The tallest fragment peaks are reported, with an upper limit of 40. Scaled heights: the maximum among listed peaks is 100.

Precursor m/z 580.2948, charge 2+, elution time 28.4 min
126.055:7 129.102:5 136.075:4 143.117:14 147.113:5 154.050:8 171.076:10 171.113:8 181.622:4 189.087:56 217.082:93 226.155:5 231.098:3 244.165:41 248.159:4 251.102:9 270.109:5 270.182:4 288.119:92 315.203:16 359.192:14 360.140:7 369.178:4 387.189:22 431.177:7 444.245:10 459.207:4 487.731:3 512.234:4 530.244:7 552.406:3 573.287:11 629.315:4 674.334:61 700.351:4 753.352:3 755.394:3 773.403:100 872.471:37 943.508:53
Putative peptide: SEAVVTEEAPK (99%)
Formula: C49H82N12O20; Error: -1.5 ppm; Cleavages seen: 9 of 10; Residues whose order the peaks leave open: S1-E2
Explained peaks: 129.10 (y1-18); 143.12 (internal AV-28); 147.11 (y1); 171.11 (internal AV); 189.09 (a2); 217.08 (b2); 226.16 (y2-18); 231.10 (internal TE); 244.17 (y2); 270.11 (b3-18); 270.18 (internal AVV); 288.12 (b3); 315.20 (y3); 359.19 (a4); 360.14 (internal TEE); 369.18 (b4-18); 387.19 (b4); 431.18 (internal TEEA); 444.25 (y4); 459.21 (internal VTEE); 573.29 (y5); 674.33 (y6); 755.39 (y7-18); 773.40 (y7); 872.47 (y8); 943.51 (y9)

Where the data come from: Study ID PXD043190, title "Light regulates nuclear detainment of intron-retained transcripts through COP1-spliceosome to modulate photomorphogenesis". organism=Arabidopsis thaliana. Sample details: genotype: DCS2 overexpression (YFP tag); treatment: immunoprecipitation bait DCS2 (YFP tag). Proteins were cut into peptides with trypsin. Fragmentation: HCD; instrument: Orbitrap Fusion.